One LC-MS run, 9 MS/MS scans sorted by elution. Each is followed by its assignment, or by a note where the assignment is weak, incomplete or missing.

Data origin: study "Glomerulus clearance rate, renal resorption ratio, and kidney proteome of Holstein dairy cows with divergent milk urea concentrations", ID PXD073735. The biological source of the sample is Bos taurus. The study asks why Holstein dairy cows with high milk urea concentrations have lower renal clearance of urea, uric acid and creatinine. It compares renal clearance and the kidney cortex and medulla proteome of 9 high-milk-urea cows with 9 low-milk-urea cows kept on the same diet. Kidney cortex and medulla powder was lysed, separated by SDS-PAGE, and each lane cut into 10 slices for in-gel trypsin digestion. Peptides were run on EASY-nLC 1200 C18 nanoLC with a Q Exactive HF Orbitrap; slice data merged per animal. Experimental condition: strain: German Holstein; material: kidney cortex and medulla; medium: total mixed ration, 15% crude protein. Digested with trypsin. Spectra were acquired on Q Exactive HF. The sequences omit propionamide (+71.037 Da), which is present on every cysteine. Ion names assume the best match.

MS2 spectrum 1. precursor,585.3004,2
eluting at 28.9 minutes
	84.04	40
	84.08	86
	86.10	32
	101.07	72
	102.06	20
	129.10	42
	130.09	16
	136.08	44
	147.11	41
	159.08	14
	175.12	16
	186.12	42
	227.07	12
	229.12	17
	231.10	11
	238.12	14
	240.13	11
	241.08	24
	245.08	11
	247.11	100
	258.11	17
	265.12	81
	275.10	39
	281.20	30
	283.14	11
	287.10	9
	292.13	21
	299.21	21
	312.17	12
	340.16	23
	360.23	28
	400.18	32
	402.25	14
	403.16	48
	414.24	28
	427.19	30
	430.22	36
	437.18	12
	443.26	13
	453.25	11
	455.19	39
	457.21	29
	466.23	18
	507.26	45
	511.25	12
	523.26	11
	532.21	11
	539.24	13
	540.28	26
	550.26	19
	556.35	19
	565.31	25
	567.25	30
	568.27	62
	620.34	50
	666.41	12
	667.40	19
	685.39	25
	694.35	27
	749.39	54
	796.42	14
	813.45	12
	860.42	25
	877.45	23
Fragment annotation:
mz,ion
147.11,y1
360.23,y3
507.26,y4
620.34,y5
749.39,y6
129.10,y1-H2O
130.09,y1-NH3
443.26,y4-CH4SO
685.39,y6-CH4SO
813.45,y7-CH4SO
860.42,y7-NH3
430.22,y7-H2O^2+
84.04,imm(E-H2O)
84.08,imm(K-NH3)
86.10,imm(L/I)
101.07,imm(Q)
102.06,imm(E)
136.08,imm(Y)
Proposed peptides:
1. KYQELM[Oxidation]NVK as its M+1 isotope 80%
2. anything else 20%

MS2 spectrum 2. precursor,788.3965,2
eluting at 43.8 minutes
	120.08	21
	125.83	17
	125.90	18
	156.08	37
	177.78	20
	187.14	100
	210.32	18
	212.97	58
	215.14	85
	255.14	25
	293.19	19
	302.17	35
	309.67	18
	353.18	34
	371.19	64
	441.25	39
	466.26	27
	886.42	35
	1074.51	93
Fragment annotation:
mz,ion
156.08,y1
255.14,y2
441.25,y4
886.42,y9
1074.51,y11
215.14,b2
302.17,b3
371.19,b4-H2O
187.14,a2
Proposed peptides:
1. TLSSISTSTDAASVVH 90%

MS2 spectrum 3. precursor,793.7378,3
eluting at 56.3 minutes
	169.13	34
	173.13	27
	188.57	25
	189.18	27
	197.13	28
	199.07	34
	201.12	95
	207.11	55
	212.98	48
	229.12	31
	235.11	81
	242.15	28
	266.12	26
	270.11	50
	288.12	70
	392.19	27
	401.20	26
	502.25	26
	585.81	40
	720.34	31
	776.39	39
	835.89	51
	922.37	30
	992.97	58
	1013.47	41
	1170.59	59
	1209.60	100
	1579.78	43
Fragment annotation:
mz,ion
1013.47,y9
1209.60,y11
1579.78,y15
288.12,b3
401.20,b4
502.25,b5
1170.59,b12
199.07,b2-H2O
270.11,b3-H2O
Proposed peptides:
1. DTAITVAQPTTAPVTESATVYN[Deamidated]K 80%
2. anything else 20%

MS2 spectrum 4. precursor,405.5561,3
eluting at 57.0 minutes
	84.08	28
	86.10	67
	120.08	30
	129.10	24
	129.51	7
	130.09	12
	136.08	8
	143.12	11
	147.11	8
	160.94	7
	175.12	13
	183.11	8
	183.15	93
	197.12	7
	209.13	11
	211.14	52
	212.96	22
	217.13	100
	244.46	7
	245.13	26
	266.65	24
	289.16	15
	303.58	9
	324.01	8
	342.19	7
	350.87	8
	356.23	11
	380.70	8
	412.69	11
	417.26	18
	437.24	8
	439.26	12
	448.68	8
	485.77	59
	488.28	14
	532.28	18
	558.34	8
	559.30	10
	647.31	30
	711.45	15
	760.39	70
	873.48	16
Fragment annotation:
mz,ion
175.12,y1
289.16,y2
417.26,y3
209.13,y3^2+
532.28,y4
266.65,y4^2+
647.31,y5
760.39,y6
380.70,y6^2+
873.48,y7
437.24,y7^2+
485.77,y8^2+
559.30,y9^2+
245.13,b2
342.19,b3
217.13,a2
183.15,int. PI-CO
211.14,int. PI
439.26,int. PIID
84.08,imm(K-NH3)
86.10,imm(L/I)
120.08,imm(F)
Proposed peptides:
1. PFPIIDDKNR 99%

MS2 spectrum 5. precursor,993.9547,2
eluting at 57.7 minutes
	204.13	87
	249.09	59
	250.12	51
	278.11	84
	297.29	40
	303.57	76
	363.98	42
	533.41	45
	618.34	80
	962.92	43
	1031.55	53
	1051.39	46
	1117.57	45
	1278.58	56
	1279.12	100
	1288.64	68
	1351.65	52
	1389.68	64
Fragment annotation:
mz,ion
204.13,y2
618.34,y6
1031.55,y10
1288.64,y12
1389.68,y13
249.09,b2
Proposed peptides:
1. M[Oxidation]TDSFTEQADQVTAE[Methyl]VGK 35%
2. anything else 65%

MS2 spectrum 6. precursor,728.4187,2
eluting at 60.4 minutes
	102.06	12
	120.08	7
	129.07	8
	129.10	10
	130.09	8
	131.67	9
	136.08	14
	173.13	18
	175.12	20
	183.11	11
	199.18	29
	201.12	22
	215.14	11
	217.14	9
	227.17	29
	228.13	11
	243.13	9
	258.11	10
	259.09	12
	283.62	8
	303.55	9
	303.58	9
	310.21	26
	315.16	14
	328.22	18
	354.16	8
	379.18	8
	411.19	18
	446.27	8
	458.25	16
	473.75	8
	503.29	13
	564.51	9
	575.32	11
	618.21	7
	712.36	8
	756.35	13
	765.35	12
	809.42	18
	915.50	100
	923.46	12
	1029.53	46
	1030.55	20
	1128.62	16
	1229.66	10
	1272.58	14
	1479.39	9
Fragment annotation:
mz,ion
175.12,y1
503.29,y4
915.50,y7
458.25,y7^2+
1029.53,y8
1128.62,y9
1229.66,y10
227.17,b2
328.22,b3
310.21,b3-H2O
199.18,a2
173.13,int. TV-CO
183.11,int. TV-H2O
201.12,int. TV
215.14,int. LT
228.13,int. QV
315.16,int. TVN
Proposed peptides:
1. LLTVNPW[Oxidation]LTQVR 65%
2. LLTVNP[Oxidation]WLTQVR 10%
3. anything else 25%

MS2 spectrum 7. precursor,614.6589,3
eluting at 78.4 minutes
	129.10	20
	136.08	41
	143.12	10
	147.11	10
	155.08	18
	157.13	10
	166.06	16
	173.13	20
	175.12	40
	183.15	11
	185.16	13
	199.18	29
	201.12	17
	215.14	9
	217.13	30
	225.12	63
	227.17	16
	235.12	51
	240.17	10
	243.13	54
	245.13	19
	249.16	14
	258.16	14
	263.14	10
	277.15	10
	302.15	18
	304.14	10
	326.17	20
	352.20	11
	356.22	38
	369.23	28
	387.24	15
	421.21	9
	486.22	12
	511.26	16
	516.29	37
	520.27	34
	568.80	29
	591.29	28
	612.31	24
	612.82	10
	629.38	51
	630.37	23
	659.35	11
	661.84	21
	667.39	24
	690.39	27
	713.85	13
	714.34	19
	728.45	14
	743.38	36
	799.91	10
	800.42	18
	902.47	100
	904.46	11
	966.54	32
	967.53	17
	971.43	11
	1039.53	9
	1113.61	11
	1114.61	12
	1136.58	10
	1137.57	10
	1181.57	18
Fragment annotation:
mz,ion
175.12,y1
690.39,y6
902.47,y8
1039.53,y9
1136.58,y10
568.80,y10^2+
661.84,y12^2+
743.38,y13^2+
799.91,y14^2+
520.27,b4
612.31,b11^2+
511.26,y9-H2O^2+
136.08,imm(Y)
800.42,y14^2+ iso1
Proposed peptides:
1. [Carbamyl]-SILYVSPHPDAFPSLR 75%
2. anything else 25%

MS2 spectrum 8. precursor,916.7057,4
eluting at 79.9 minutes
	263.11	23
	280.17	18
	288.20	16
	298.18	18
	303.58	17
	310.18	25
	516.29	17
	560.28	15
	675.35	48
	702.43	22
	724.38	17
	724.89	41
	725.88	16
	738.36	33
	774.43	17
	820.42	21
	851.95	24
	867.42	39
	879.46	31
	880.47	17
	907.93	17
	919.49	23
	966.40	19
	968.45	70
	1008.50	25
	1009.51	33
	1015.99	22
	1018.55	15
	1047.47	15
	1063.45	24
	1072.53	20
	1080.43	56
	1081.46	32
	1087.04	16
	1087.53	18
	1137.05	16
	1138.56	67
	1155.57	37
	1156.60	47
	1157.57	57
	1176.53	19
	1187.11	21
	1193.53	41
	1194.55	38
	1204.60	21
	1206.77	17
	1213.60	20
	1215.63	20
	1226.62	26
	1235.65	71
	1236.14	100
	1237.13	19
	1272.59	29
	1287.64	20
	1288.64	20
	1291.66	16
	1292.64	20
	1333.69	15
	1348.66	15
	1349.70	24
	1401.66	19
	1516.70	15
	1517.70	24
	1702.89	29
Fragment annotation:
mz,ion
310.18,y2
738.36,y6
867.42,y7
968.45,y8
1138.56,y10
1702.89,y16
851.95,y16^2+
1087.04,y20^2+
1187.11,y22^2+
1235.65,y23^2+
966.40,b8
1080.43,b9
1193.53,b10
1213.60,b22^2+
1291.66,b24^2+
1226.62,y23-H2O^2+
1176.53,b10-NH3
1272.59,b11-H2O
1204.60,b22-H2O^2+
280.17,int. PTV-H2O
298.18,int. PTV
Proposed peptides:
1. EDSKLDYDNIPTVVFSHPPIGTVGLTEDEAIYK as its M+1 isotope 85%
2. anything else 15%
Source protein: Glutathione reductase (GSR, E1BKZ1)

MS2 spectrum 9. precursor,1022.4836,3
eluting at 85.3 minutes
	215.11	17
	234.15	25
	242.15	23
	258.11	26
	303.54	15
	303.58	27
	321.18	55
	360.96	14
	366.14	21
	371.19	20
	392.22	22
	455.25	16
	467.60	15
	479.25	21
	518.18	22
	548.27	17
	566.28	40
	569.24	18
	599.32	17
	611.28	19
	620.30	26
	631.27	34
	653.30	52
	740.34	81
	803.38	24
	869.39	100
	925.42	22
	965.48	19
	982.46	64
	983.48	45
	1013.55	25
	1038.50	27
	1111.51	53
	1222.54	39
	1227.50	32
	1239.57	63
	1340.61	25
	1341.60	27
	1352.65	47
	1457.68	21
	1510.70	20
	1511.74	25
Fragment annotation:
mz,ion
234.15,y2
321.18,y3
392.22,y4
479.25,y5
566.28,y6
653.30,y7
740.34,y8
869.39,y9
982.46,y10
1111.51,y11
1239.57,y12
1352.65,y13
1510.70,y15
1227.50,b12
1340.61,b13
548.27,y6-H2O
1222.54,y12-NH3
611.28,y12-H2O^2+
518.18,b5-H2O
631.27,b6-H2O
242.15,int. LQ
258.11,int. QE
371.19,int. LQE
Proposed peptides:
1. EGFDSISSSSTELLTSALQELESSSSASSK as its M+1 isotope 99%
Source protein: Conserved oligomeric Golgi complex subunit 1 (COG1, E1BK29)